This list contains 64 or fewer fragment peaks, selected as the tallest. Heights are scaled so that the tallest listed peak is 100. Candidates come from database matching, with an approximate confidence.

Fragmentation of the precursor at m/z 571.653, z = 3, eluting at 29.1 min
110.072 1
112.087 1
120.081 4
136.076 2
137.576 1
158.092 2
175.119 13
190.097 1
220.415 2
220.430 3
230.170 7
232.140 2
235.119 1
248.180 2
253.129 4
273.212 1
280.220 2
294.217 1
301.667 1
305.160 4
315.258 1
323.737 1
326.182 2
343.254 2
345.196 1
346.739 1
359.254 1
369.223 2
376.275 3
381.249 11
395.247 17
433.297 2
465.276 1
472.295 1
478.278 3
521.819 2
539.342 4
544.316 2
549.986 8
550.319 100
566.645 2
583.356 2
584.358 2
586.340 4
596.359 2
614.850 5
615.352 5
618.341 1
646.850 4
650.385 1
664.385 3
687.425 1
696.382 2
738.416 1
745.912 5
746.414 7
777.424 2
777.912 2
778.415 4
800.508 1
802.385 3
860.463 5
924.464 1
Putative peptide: (tmt)-K(tmt)SDM(ox)GLEGVFR [99%]
Molecular formula: C69[13C]8H127N17[15N]2O22S; Monoisotopic mass: 1711.9333 Da; Matched intensity: 58%; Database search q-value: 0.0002; Source protein: DNA-directed RNA polymerase subunit beta (rpoB, A0ABX6NLD5); Protein's organism: Oceanidesulfovibrio marinus; Observed mass: 1711.937 Da
Fragment assignments:
ion	m/z
imm R-NH3	112.087
imm F	120.081
y1-NH3	158.092
y1	175.119
cleaved tag	230.170
b1++	294.217
y2-NH3	305.160
b3++	395.247
y4	478.278
p-CH4SO+++	550.319
b7++	618.341
b8++	646.850
b9++	696.382
y7	777.424
y8-CH4SO	860.463
y8	924.464

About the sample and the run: Species sampled: Oceanidesulfovibrio marinus. Sample details: run type: fraction series; strain: CS1; material: cells. The digestion used trypsin. Fragmentation: HCD; instrument: Q Exactive Plus.